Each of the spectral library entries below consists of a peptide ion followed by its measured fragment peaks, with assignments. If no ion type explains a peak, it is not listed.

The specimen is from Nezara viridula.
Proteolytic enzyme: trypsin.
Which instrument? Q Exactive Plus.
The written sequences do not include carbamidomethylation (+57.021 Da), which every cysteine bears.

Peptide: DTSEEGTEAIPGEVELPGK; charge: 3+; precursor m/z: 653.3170
147.112	23	y1
217.082	9	b2
284.123	18	int. PGE
301.185	45	y3
383.192	9	int. PGEV
414.270	23	y4
463.253	100	y9(2+)
512.236	6	int. PGEVE
625.319	30	int. PGEVEL
642.378	9	y6
771.429	7	y7
828.441	26	y8
831.304	17	b8-H2O
902.340	34	b9-H2O
920.347	21	b9
925.499	97	y9
Match confidence: very likely, 90%

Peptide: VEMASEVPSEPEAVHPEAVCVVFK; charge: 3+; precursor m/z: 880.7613
201.123	11	a2
217.081	3	int. SE
229.118	33	b2
261.090	3	int. EM
270.108	4	int. ASE-H2O
288.118	4	int. ASE
294.180	12	y2
296.124	5	int. PSE-H2O
298.139	7	int. PEA
314.135	7	int. PSE
316.148	7	int. SEV
360.159	11	b3
387.185	7	int. ASEV
393.249	6	y3
397.206	7	int. PEAV
419.158	6	int. EMAS
427.180	4	int. EPEA
431.196	7	b4
500.219	6	b5-H2O
518.226	5	b5
534.266	4	int. PEAVH
540.227	3	int. PSEPE
611.264	6	int. PSEPEA
629.259	10	b6-H2O
647.268	12	b6
652.346	3	y5
728.327	3	b7-H2O
746.337	4	b7
791.407	22	y14(2+)
899.443	3	y16(2+)
939.458	4	y17-NH3(2+)
947.969	74	y17(2+)
948.471	100	y17(2+) M+1
997.506	12	y18(2+)
1048.547	27	y9
1062.027	3	y19(2+)
1105.534	5	y20(2+)
1106.044	12	y20(2+) M+1
1141.057	3	y21(2+)
1185.609	15	y10
1284.672	4	y11
1285.682	5	y11 M+1
1581.800	10	y14
1894.939	3	y17
Match confidence: near certain, 99%

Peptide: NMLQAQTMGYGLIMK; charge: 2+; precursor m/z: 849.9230
129.102	9	y1-H2O
130.086	4	y1-NH3
136.076	8	immonium Y
147.112	16	y1
218.095	65	a2
229.063	5	b2-NH3
242.150	22	int. LQ
245.132	4	int. ML
246.090	100	b2
278.153	26	y2
313.187	4	int. LQA
328.160	5	int. QAQ
331.179	4	a3
341.164	4	b3-H2O
342.148	14	b3-NH3
359.174	87	b3
391.239	16	y3
487.233	9	b4
504.322	8	y4
541.246	9	b5-NH3
558.272	17	b5
561.343	24	y5
661.834	5	y12-H2O(2+)
724.403	13	y6
781.428	45	y7
912.468	29	y8
1013.515	59	y9
1123.573	10	y10-H2O
1124.558	18	y10-NH3
1141.577	40	y10
1212.610	86	y11
1323.650	25	y12-NH3
1340.669	53	y12
1453.752	21	y13
Match confidence: near certain, 99%

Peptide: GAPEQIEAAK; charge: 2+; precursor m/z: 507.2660
84.045	1	immonium E-H2O
84.081	13	immonium K-NH3
86.097	28	immonium L/I
101.071	18	a2
102.056	3	immonium E
129.066	9	b2
129.102	21	y1-H2O
130.086	16	y1-NH3
147.113	29	y1
199.108	15	int. PE-CO
218.150	5	y2
227.102	15	int. PE
242.150	3	int. QI
289.187	7	y3
355.161	9	b4
385.704	3	y7-H2O(2+)
418.230	6	y4
434.232	5	y8-H2O(2+)
443.237	100	y8(2+)
468.249	3	int. PEQI
531.315	6	y5
597.287	4	int. PEQIE
642.349	4	y6-NH3
659.371	19	y6
788.415	16	y7
885.464	9	y8
Match confidence: near certain, 99%